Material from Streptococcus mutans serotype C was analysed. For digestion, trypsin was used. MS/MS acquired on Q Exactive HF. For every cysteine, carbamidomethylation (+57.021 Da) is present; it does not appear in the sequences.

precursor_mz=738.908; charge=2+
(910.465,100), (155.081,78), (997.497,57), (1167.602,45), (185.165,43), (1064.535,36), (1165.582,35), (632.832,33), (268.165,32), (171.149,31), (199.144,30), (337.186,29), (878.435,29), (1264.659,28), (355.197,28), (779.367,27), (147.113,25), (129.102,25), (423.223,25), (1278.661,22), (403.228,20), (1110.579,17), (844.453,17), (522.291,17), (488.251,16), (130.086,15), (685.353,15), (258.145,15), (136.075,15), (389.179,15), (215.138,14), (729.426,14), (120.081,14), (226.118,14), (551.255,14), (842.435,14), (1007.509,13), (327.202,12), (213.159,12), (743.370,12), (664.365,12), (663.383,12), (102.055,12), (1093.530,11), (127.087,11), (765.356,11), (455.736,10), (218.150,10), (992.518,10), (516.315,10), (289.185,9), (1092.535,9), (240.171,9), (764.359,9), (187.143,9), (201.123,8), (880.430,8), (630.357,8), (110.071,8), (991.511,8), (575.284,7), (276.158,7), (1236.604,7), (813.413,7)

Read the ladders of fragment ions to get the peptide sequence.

Precursor m/z 738.908 at 2+ works out to 1475.801 Da neutral mass.

The y-ion series, read from the C-terminus, with a start of 19.018 (water plus a proton):
y1 147.113: +128.095 = K
y2 276.158: +129.045 = E
y3 423.223: +147.065 = F
y4 522.291: +99.068 = V
y5 685.353: +163.062 = Y
y6 813.413: +128.060 = Q
y7 910.465: +97.052 = P
y8 997.497: +87.032 = S
y9 1110.579: +113.082 = L/I
y10 1167.602: +57.023 = G
y11 1264.659: +97.057 = P
Remainder from the last y ion to MH+: 212.15 = possibly L/I + V

Partial sequence: (212.15 Da)PGLSPQYVFEK. L stands for leucine or isoleucine, which have the same mass.

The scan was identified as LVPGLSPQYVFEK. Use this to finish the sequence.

The gap of 212.15 is LV, calculated 212.152.
Whole peptide: calculated 1475.802 Da, measured 1475.801.

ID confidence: secure
Annotation:
- 102.06: imm E
- 120.08: imm F
- 129.10: y1-H2O+
- 130.09: y1-NH3+
- 136.08: imm Y
- 147.11: y1+
- 185.17: a2+
- 213.16: b2+
- 258.15: y2-H2O+
- 268.17: int(PGL)
- 276.16: y2+
- 355.20: int(PGLS)
- 389.18: int(PQY)
- 423.22: y3+
- 455.74: y7++
- 488.25: int(PQYV)
- 522.29: y4+
- 632.83: y11++
- 685.35: y5+
- 764.36: int(PQYVFE)
- 813.41: y6+
- 910.47: y7+
- 997.50: y8+
- 1110.58: y9+
- 1167.60: y10+
- 1264.66: y11+
Probably co-isolated: VVLTGYDVENIVR/2 at m/z 738.91, with b2+ 199.14, y5+ 630.36, y6+ 729.43, y7+ 844.45, y8+ 1007.51, y9+ 1064.54, y10+ 1165.58, y11+ 1278.66